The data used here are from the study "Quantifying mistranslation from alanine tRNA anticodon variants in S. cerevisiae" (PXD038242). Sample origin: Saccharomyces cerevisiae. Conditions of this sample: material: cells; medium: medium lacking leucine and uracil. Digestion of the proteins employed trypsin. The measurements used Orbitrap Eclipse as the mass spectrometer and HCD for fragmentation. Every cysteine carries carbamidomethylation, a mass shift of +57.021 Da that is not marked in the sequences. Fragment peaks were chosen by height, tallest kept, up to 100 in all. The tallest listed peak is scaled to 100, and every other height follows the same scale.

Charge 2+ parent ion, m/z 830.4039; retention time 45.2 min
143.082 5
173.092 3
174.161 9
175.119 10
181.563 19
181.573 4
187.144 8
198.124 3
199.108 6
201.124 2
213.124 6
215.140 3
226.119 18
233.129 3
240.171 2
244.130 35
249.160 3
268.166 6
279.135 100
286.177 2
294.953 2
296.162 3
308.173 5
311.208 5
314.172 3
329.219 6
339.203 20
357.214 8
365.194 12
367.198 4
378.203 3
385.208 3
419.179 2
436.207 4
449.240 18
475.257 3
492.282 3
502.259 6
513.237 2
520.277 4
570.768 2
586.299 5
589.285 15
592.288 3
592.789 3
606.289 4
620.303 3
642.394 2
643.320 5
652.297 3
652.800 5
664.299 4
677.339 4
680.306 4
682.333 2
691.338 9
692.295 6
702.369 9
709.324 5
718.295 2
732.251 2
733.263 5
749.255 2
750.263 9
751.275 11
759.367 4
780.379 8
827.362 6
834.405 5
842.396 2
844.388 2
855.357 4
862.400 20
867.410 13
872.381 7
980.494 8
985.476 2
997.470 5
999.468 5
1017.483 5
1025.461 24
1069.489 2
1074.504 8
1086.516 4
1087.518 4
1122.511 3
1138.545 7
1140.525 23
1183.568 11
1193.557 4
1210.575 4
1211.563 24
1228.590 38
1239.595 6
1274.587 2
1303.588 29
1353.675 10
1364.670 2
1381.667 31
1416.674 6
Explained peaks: y2 at 279.14; y3 at 449.24; y4 at 586.30; y5 at 643.32; y6 at 780.38; y7 at 867.41; y8 at 980.49; y9 at 1140.53; y9++ at 570.77; y10 at 1303.59; y10++ at 652.30; y11 at 1416.67; y12++ at 759.37; b2 at 143.08; b3 at 244.13; b4 at 357.21; b5 at 520.28; b6 at 680.31; b9 at 1017.48; b10 at 1074.50; b11 at 1211.56; b11++ at 606.29; b12 at 1381.67; b12++ at 691.34; y9-H2O at 1122.51; b3-H2O at 226.12; b4-H2O at 339.20; b9-H2O at 999.47; b11-H2O at 1193.56; b12-H2O++ at 682.33; a4 at 329.22; a5 at 492.28; a11 at 1183.57; a12 at 1353.68; AT internal at 173.09; TL-CO internal at 187.14; LS internal at 201.12; TL internal at 215.14; K(ac)P-CO internal at 240.17; K(ac)P internal at 268.17; ATL internal at 286.18; HK(ac) internal at 308.17; GHK(ac) internal at 365.19; TLY internal at 378.20; SHGH internal at 419.18; y10++ M+1 at 652.80
What it could be:
- AATLYCLSHGHK(ac)PY - secure, 99%
PTMs: acetylation on K12; Formula: C75H110N20O21S; Theoretical neutral mass: 1658.7875 Da; Protein: ATP-dependent 6-phosphofructokinase subunit alpha (PFK1, P16861); Order not fixed by the main ion series: P13-Y14